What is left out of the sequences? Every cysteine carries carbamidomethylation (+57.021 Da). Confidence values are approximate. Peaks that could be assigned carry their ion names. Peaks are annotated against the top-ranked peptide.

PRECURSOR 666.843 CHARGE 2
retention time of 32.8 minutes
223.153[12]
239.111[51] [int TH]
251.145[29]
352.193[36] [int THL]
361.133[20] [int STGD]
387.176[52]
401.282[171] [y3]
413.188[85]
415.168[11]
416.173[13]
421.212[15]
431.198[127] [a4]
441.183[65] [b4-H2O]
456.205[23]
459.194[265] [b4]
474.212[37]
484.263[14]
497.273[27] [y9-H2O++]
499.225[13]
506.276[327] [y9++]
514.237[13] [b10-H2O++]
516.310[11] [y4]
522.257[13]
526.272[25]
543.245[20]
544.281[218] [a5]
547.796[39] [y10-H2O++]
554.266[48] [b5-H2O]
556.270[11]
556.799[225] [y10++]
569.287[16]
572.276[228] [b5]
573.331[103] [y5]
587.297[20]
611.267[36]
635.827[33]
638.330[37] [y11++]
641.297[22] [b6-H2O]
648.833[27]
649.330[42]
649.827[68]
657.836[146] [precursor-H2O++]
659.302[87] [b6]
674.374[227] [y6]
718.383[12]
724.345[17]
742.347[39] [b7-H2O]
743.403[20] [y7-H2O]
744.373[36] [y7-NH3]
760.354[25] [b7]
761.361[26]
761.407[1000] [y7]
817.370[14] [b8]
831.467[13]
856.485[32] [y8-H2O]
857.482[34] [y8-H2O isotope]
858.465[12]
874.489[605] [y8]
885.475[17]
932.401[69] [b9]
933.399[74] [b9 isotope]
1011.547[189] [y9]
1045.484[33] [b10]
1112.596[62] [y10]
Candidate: GYTHLSTGDLLR
Conf.: secure
Other possibilities: none found
Modified residues: none
Chemical formula: C58H93N17O19
Monoisotopic mass: 1331.6834 Da
Backbone bonds with an ion: 10 of 11
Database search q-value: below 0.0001
Precursor neutral mass: 1331.671 Da
Residues the ladder does not order: L11-R12

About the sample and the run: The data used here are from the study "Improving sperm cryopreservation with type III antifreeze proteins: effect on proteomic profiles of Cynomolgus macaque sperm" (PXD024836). Proteolysis: trypsin. The instrument in this experiment was timsTOF Pro.